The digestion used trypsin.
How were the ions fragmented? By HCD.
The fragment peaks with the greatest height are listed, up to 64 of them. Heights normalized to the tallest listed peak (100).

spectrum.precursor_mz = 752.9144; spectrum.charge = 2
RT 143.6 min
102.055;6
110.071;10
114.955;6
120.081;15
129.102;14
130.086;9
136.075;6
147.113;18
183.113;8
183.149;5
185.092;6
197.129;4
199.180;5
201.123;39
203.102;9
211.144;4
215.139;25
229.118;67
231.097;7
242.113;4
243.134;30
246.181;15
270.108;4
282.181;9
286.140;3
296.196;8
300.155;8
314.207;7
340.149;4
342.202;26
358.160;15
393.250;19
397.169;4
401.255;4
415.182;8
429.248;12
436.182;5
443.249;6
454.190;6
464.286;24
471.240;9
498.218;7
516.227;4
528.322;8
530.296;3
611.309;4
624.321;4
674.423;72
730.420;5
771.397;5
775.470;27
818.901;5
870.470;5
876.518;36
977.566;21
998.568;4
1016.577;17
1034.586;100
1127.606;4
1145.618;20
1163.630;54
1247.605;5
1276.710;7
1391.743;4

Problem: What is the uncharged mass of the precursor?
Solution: Subtract 1.00728 from the m/z and multiply the result by 2: 1503.814 Da.

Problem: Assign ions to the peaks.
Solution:
* 102.055 = imm(E)
* 120.081 = imm(F)
* 129.102 = y1-H2O
* 130.086 = y1-NH3
* 147.113 = y1
* 183.149 = int PI-CO
* 185.092 = int TT-H2O
* 201.123 = a2
* 203.102 = int TT
* 211.144 = int PI
* 215.139 = int IE-CO
* 229.118 = b2
* 243.134 = int IE
* 246.181 = y2
* 282.181 = int PIA
* 300.155 = int IEG
* 314.207 = a3
* 340.149 = int DIE-H2O
* 342.202 = b3
* 358.160 = int DIE
* 393.250 = y3
* 415.182 = int DIEG
* 429.248 = int PIAF
* 443.249 = a4
* 464.286 = y4
* 471.240 = b4
* 611.309 = b6-H2O
* 674.423 = y6
* 775.470 = y7
* 876.518 = y8
* 977.566 = y9
* 1016.577 = y10-H2O
* 1034.586 = y10
* 1145.618 = y11-H2O
* 1163.630 = y11
* 1276.710 = y12
* 1391.743 = y13

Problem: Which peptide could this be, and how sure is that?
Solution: LDIEGTTTPIAFVK (confident)

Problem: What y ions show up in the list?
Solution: y1, y2, y3, y4, y6, y7, y8, y9, y10, y11, y12 and y13.

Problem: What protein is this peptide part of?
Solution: Enolase-phosphatase E1 (ENOPH1, Q9UHY7), residues 15 to 28.

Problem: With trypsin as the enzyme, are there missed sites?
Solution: It has none.

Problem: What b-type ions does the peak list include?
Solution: b2, b3 and b4.